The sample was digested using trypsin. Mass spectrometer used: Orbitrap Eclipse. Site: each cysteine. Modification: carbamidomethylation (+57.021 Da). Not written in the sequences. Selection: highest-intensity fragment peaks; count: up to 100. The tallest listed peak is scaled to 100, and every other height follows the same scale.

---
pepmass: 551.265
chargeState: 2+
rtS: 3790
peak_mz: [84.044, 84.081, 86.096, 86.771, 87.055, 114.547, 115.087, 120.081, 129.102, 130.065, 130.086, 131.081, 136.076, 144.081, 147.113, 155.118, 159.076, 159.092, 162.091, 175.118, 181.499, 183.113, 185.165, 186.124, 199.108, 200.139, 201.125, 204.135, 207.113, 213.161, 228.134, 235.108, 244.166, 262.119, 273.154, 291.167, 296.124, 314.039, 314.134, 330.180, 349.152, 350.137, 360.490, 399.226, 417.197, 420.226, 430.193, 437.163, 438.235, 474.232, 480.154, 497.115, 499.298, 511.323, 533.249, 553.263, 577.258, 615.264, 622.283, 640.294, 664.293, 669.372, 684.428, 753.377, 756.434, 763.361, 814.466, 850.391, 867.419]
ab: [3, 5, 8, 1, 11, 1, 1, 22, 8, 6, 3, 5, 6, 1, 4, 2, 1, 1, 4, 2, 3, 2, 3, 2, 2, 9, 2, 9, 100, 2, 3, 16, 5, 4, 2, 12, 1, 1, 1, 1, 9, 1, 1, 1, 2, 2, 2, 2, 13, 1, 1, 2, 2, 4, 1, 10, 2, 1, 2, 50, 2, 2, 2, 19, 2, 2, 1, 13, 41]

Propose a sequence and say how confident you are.
SFNISDFSGK, 99%

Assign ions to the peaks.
{"y(1)": 147.113, "y(2)": 204.135, "y(3)": 291.167, "y(4)": 438.235, "y(5)": 553.263, "y(6)": 640.294, "y(7)": 753.377, "y(8)": 867.419, "b(2)": 235.108, "b(3)": 349.152, "b(6)": 664.293, "y(1)-H2O": 129.102, "y(1)-NH3": 130.086, "y(2)-H2O": 186.124, "y(3)-H2O": 273.154, "y(4)-H2O": 420.226, "y(6)-H2O": 622.283, "y(8)-NH3": 850.391, "a(2)": 207.113, "IS-H2O internal": 183.113, "NI-CO internal": 200.139, "IS internal": 201.125, "NI internal": 228.134, "FN internal": 262.119, "SDF internal": 350.137, "NISD internal": 430.193, "SDFS internal": 437.163, "immonium K-NH3": 84.081, "immonium L/I": 86.096, "immonium N": 87.055, "immonium F": 120.081}

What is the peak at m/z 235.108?
At m/z 235.108: b(2), corresponding to the first 2 residues (SF), charge 1+.

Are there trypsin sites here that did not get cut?
No, none.

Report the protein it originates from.
Violaxanthin de-epoxidase (KIW84_030223, A0A9D4XP18, Pisum sativum), residues 216 to 225.